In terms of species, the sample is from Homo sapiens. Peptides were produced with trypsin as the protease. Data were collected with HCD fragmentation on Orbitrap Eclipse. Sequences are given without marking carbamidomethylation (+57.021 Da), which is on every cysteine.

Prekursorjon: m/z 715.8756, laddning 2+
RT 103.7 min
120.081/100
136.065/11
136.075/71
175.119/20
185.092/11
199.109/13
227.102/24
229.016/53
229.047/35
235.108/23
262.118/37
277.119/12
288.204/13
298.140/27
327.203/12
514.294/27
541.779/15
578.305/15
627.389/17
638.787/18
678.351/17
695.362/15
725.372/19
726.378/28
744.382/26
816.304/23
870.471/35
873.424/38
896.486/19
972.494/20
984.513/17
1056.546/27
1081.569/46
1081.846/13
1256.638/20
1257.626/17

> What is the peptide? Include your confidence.
FNLWQDLPEIR
Probability: 99%

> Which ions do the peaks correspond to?
175.119  y1
288.204  y2
514.294  y4
627.389  y5
870.471  y7
1056.546  y8
262.118  b2
1256.638  b10
725.372  y6-NH3
120.081  immonium F

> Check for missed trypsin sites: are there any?
None present.

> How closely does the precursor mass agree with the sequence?
The theoretical m/z is 715.8750, which gives an error of +0.9 ppm.

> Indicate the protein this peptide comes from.
Ephexin-1 (NGEF, Q8N5V2), residues 249 to 259.